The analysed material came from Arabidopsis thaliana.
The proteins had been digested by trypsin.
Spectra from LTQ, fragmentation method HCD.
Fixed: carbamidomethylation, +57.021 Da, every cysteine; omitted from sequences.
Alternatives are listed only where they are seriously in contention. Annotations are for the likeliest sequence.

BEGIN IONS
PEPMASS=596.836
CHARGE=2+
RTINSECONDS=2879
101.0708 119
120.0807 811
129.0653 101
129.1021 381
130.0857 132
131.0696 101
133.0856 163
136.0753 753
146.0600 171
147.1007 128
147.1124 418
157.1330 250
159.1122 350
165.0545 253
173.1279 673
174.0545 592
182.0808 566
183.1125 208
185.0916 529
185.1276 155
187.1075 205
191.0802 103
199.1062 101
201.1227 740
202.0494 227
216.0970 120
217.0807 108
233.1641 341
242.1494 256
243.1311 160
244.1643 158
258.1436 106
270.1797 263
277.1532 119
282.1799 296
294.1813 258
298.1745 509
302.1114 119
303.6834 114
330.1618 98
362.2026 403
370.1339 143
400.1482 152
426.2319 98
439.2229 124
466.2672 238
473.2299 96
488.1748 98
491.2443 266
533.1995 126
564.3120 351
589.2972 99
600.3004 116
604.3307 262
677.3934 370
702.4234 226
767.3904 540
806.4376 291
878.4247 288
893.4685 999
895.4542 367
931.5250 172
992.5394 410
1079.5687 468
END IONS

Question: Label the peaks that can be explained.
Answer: y1 (147.1124), y2 (294.1813), y5 (564.3120), y6 (677.3934), y7 (806.4376), y8 (893.4685), y9 (992.5394), y10 (1079.5687), b2 (201.1227), y1-H2O (129.1021), y1-NH3 (130.0857), y2-NH3 (277.1532), b2-H2O (183.1125), b3-H2O (282.1799), a2 (173.1279), imm(F) (120.0807)

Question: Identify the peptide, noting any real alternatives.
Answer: ISVSELGNVFK
Reliability: 0.99

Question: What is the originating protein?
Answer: Probable calcium-binding protein CML26 (CML26, Q9C9U8), residues 36 to 46; number of other genes with the same peptide: 2.